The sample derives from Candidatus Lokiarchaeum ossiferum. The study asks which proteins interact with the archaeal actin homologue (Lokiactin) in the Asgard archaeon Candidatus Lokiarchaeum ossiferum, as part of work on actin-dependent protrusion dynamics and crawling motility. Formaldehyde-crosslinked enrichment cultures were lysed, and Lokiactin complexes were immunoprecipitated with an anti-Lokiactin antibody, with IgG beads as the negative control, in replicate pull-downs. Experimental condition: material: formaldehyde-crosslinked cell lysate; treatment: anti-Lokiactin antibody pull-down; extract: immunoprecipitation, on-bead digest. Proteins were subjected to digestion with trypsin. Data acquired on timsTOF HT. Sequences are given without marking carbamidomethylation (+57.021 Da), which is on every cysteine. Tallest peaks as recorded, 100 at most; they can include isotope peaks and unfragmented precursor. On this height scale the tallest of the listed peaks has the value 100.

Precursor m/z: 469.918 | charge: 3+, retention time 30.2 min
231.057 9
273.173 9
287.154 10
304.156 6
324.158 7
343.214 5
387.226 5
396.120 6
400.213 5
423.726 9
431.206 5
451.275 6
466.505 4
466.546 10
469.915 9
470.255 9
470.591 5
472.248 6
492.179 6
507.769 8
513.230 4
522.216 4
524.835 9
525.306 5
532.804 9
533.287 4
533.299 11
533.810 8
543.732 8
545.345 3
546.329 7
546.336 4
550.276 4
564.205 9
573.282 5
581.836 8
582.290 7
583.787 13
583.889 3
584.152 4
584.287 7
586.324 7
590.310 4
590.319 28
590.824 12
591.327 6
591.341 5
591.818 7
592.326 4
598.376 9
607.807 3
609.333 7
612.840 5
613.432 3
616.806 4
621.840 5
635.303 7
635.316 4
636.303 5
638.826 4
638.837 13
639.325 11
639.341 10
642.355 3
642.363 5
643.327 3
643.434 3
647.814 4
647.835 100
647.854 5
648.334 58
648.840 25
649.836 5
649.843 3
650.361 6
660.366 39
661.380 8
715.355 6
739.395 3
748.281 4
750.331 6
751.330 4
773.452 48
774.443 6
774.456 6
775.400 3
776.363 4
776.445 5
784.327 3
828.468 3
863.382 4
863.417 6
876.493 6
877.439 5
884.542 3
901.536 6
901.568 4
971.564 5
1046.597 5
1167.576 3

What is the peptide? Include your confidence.
LDDYKIDLERK
Confidence: firm, 99%
Alternative assignments: -

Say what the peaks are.
545.345 is y4; 273.173 is y4²⁺; 660.366 is y5 +D; 773.452 is y6 +I; 387.226 is y6²⁺; 901.536 is y7 +K; 451.275 is y7²⁺; 532.804 is y8²⁺ +Y; 590.319 is y9²⁺ +D; 647.835 is y10²⁺ +D; 635.303 is b5; 863.417 is b7 +ID; 642.355 is y5-H2O; 643.327 is y5-NH3; 1046.597 is y8-H2O; 638.826 is y10-H2O²⁺; 639.325 is y10-NH3²⁺; 522.216 is internal DDYK; 590.824 is y9²⁺ iso1; 591.327 is y9²⁺ iso2; 636.303 is b5 iso1; 648.334 is y10²⁺ iso1; 648.840 is y10²⁺ iso2; 774.456 is y6 iso1

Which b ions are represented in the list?
b5 and b7.

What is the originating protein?
Uncharacterized protein (NEF87_004809, A0ABY6I1E4), residues 293 to 303.

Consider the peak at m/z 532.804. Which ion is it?
The peak at m/z 532.804 is the ion y8²⁺, which here means the last 8 residues (YKIDLERK), charge 2+.

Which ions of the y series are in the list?
y4, y5, y6, y7, y8, y9 and y10.